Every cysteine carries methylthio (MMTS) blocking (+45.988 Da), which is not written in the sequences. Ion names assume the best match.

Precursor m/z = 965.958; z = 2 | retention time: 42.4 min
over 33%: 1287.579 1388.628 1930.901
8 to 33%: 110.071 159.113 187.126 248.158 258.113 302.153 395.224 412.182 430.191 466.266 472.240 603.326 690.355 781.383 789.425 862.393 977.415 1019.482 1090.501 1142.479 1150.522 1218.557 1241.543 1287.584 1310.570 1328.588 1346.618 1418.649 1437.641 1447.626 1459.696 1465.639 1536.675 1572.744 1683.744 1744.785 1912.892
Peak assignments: 110.071 immonium H, 159.113 a2, 248.158 y2, 395.224 y3, 412.182 b5-H2O, 430.191 b5, 1388.628 y12, 1536.675 b15, 1572.744 y14, 1683.744 b16, 1744.785 y16, 1930.901 prec
Best hit: SVGDAIAHMDDVSHTFTK
Estimated confidence: likely, 65%

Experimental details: Organism of origin: Acipenser baerii. Sample conditions: material: seminal plasma; treatment: LH-RH injection. Proteolysis was carried out with trypsin. Measurements were performed with Orbitrap Exploris 480 as the instrument.